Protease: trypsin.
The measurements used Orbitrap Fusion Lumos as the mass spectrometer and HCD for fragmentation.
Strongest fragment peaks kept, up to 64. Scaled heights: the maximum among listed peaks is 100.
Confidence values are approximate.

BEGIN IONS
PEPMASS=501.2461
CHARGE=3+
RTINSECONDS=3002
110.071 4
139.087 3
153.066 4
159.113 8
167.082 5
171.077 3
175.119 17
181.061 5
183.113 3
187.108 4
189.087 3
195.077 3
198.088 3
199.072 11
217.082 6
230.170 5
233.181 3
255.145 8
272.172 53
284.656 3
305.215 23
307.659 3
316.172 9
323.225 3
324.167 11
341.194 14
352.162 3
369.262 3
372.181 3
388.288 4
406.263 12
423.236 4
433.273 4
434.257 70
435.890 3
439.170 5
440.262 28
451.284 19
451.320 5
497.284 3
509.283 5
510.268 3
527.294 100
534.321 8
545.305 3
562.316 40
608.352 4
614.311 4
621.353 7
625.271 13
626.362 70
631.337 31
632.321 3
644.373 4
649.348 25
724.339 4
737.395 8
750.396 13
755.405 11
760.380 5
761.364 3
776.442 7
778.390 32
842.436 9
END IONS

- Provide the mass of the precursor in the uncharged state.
  M = (m/z − 1.00728) × 3 = 1500.716 Da.

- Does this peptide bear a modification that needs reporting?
  Yes, report a TMTpro tag on the N-terminus and phosphorylation on S8.

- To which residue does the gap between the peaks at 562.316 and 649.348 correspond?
  The observed gap, 87.032, agrees with the residue mass of serine (S), 87.032.

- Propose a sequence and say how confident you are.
  (tmtpro)-EQSEVSVS(ph)PR (prob. 99%)

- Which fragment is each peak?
  159.113: internal VS-CO, 175.119: y1, 187.108: internal VS, 189.087: internal SE-CO, 199.072: internal SE-H2O, 217.082: internal SE, 255.145: y2-NH3, 272.172: y2, 305.215: intact tag, 341.194: y3-H3PO4, 406.263: a1, 434.257: b1, 439.170: y3, 440.262: y4-H3PO4, 527.294: y5-H3PO4, 534.321: a2, 562.316: b2, 621.353: a3, 625.271: y5, 626.362: y6-H3PO4, 631.337: b3-H2O, 632.321: b3-NH3, 649.348: b3, 724.339: y6, 750.396: a4, 755.405: y7-H3PO4, 760.380: b4-H2O, 761.364: b4-NH3, 778.390: b4, 842.436: y8-H3PO4

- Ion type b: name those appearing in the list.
  b1, b2, b3 and b4.